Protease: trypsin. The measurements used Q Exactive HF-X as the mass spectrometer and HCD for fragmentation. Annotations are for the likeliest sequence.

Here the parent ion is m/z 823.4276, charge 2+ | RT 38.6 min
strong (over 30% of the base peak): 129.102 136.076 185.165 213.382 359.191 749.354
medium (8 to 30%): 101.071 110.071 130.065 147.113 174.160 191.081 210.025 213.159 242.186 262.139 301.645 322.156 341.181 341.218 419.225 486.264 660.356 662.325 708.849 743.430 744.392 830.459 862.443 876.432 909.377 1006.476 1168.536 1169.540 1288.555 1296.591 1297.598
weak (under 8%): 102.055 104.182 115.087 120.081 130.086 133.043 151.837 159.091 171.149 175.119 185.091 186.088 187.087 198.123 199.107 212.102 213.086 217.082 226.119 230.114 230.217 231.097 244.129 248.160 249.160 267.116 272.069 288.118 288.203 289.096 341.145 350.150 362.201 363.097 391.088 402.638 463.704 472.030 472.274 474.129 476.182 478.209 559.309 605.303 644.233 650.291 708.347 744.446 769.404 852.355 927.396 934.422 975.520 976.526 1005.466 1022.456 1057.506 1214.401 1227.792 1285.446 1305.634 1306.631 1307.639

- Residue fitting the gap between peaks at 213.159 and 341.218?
  Subtraction gives 128.059, which matches the residue mass of glutamine (Q) (128.059).

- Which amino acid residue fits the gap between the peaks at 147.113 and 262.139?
  The gap comes to 115.026. The residue that fits is asparagine (N) with deamidation, residue mass 115.027.

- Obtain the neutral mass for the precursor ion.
  1644.841 Da, found by subtracting 1.00728 from the m/z and multiplying the difference by 2.

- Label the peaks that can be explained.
  101.07 is imm. Q | 129.10 is y1-H2O+ | 130.09 is y1-NH3+ | 133.04 is imm. C(cam) | 147.11 is y1+ | 185.17 is a2+ | 213.16 is b2+ | 244.13 is y2-H2O+ | 262.14 is y2+ | 341.18 is y3-H2O+ | 341.22 is b3+ | 359.19 is y3+ | 363.10 is internal-C(cam)SD | 472.27 is y4+ | 476.18 is internal-C(cam)SDL | 559.31 is y5+ | 660.36 is y6+ | 708.35 is y13-H2O++ | 708.85 is y13-H2O++ M+1 | 830.46 is y8+ | 1305.63 is y12+ | 1306.63 is y12+ M+1 | 1307.64 is y12+ M+2

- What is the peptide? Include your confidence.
  IVQC(cam)SDLGLTSIPN(deam)K, probability 0.99

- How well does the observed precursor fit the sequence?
  Compared with the calculated m/z (823.4269), the error amounts to +0.8 ppm.

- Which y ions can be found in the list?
  y1, y2, y3, y4, y5, y6, y8 and y12.

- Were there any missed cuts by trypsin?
  None were missed.

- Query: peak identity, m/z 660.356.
  Ion y6+ is the peak at m/z 660.356: the last 6 residues (TSIPNK), charge 1+.